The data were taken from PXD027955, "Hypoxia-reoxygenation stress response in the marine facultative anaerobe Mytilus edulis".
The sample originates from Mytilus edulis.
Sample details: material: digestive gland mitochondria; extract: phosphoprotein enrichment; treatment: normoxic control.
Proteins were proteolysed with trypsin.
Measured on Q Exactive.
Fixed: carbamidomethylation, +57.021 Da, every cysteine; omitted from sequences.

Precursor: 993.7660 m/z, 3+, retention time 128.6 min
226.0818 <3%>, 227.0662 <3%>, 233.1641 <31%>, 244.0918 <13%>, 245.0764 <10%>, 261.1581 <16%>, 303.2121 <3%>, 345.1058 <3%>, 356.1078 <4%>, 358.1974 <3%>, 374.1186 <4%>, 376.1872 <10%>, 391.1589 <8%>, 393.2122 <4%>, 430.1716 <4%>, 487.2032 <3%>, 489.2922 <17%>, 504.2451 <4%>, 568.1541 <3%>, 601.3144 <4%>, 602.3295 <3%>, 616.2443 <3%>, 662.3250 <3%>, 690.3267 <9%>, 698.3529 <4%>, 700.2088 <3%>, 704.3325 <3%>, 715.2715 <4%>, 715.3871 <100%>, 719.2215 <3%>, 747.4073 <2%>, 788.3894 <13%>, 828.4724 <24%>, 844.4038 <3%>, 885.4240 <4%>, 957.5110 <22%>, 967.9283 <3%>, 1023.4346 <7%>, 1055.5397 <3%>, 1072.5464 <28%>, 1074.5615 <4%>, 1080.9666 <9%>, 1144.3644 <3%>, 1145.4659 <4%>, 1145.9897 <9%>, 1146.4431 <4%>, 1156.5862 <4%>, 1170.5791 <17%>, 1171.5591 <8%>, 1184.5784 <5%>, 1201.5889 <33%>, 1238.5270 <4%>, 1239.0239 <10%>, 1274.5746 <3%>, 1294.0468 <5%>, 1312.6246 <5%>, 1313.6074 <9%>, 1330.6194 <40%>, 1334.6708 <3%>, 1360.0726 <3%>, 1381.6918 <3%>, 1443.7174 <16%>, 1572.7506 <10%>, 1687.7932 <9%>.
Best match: LFDQWEDNDEDELEEDELPEWKR - high
Precursor mass error: +1.1 ppm | Share of listed intensity explained: 82% | Cleavages seen: 17 of 22 | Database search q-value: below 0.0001 | Residues whose order the peaks leave open: L1-F2, N8-E10, P19-E20, K22-R23
Fragment ions:
- int(ED-H2O), 227.0662
- a2, 233.1641
- int(DQ), 244.0918
- int(ED), 245.0764
- b2, 261.1581
- y2, 303.2121
- int(DND), 345.1058
- int(EDE-H2O), 356.1078
- y5²⁺, 358.1974
- int(EDE), 374.1186
- b3, 376.1872
- int(FDQ), 391.1589
- int(DQW), 430.1716
- int(EDEL), 487.2032
- y3, 489.2922
- b4, 504.2451
- y4-NH3, 601.3144
- a5, 662.3250
- b5, 690.3267
- y5-NH3, 698.3529
- y5, 715.3871
- y6, 828.4724
- y13²⁺, 844.4038
- y7, 957.5110
- y16²⁺, 1023.4346
- y8, 1072.5464
- y17²⁺, 1080.9666
- y18²⁺, 1145.4659
- b9-NH3, 1146.4431
- y9-NH3, 1184.5784
- y9, 1201.5889
- y19²⁺, 1238.5270
- y19²⁺+i, 1239.0239
- y20-NH3²⁺, 1294.0468
- y10-H2O, 1312.6246
- y10-NH3, 1313.6074
- y10, 1330.6194
- y21²⁺, 1360.0726
- y11, 1443.7174
- y12, 1572.7506
- y13, 1687.7932